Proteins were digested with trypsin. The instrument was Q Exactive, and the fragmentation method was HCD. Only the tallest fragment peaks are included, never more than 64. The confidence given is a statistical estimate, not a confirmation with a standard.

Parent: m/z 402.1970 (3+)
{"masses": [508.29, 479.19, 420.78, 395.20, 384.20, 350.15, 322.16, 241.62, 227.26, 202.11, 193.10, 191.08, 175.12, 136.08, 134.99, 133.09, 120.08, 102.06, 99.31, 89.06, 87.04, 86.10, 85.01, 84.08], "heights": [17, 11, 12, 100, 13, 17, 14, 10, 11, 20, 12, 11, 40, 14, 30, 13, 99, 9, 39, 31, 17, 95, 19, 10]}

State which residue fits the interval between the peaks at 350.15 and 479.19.
The gap amounts to 129.04; the matching residue is glutamate (E) at residue mass 129.04.

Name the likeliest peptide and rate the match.
YWEAFLGYR
ID confidence: confident, 99%

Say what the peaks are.
86.10,L/I immonium
102.06,E immonium
120.08,F immonium
136.08,Y immonium
175.12,y1
322.16,a2
350.15,b2
395.20,y3
479.19,b3
508.29,y4

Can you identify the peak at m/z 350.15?
The signal at m/z 350.15 is annotated b2: the first 2 residues (YW), charge 1+.

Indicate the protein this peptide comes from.
N-terminal acetyltransferase A complex subunit NAT1 (NAT1, P12945), residues 151 to 159.

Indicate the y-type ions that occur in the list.
y1, y3 and y4.

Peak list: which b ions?
b2 and b3.